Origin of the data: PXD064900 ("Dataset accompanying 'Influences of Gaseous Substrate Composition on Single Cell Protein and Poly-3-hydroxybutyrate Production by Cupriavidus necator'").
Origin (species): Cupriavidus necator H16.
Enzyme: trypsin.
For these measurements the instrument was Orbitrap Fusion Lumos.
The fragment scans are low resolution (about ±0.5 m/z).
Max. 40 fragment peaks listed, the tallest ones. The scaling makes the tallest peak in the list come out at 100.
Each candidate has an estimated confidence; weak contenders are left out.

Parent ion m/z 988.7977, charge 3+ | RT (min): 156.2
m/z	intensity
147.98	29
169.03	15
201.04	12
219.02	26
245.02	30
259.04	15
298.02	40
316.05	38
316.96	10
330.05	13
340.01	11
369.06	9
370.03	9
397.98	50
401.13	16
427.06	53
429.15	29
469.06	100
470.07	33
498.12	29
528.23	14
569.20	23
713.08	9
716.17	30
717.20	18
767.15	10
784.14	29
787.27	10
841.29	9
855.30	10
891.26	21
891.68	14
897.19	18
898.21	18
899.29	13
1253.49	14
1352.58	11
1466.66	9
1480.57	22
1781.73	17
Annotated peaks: 147.98 = y1 | 219.02 = y2 | 716.17 = y7 | 787.27 = y8 | 169.03 = b2 | 397.98 = b4 | 469.06 = b5 | 713.08 = b7 | 784.14 = b8 | 897.19 = b9 | 401.13 = y4-H2O | 767.15 = b8-NH3 | 201.04 = y2-H2O or y4-H2O^2+ | 855.30 = y16-NH3^2+ or y16-H2O^2+ | 470.07 = b5 M+1 | 717.20 = y7 M+1
Top hit: [Gln->pyro-Glu]-QGDNAPM[Oxidation]ALVELVDRPEITEAPAEEAAE
Confidence in the match: good
Could also be: none found
Chemical formula: C125H198N32O49S; Calculated mass: 2963.3706 Da; Explained intensity: 47%; Protein: Large ribosomal subunit protein bL17 (rplQ, Q0K646); Taxon: Cupriavidus necator; Precursor neutral mass: 2963.371 Da; Order taken from the database: Q1-G2, D3-N4, P6-M7, V10-E20, P22-A26